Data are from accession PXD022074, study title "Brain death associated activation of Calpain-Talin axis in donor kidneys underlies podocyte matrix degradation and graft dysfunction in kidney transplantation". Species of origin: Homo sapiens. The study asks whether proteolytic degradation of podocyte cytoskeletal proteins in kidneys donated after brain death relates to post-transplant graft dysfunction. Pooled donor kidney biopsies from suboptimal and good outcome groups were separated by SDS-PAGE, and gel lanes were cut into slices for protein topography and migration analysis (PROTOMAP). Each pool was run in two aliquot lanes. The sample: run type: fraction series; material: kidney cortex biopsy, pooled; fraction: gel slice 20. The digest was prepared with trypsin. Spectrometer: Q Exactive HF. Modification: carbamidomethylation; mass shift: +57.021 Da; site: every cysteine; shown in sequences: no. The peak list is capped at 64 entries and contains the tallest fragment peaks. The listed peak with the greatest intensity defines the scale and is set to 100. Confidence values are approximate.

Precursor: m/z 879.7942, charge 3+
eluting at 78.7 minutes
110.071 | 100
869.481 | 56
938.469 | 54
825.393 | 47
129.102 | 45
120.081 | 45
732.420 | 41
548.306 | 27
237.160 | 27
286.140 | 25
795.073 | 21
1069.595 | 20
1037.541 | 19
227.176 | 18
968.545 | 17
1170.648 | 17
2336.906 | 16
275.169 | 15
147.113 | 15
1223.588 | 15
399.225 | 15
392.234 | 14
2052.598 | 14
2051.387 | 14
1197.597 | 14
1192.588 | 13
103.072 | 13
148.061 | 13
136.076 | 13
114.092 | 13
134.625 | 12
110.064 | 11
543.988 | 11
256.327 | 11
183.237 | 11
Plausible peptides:
1. (+42.01)-VIHDNFGIVEGLMTTVHAITATQK [80%]
2. anything else [20%]
Measured neutral mass: 2636.361 Da
Interpreted peaks: 110.07 H immonium; 114.09 a1; 120.08 F immonium; 129.10 y1-H2O; 147.11 y1; 227.18 a2; 237.16 b2-H2O; 275.17 y2; 286.14 internal-VEG; 392.23 b3; 399.23 internal-GIVE; 548.31 y5; 732.42 y7; 795.07 y22+++; 825.39 b7; 869.48 y8; 938.47 b8; 968.55 y9; 1037.54 b9; 1069.60 y10; 1170.65 y11; 1223.59 b11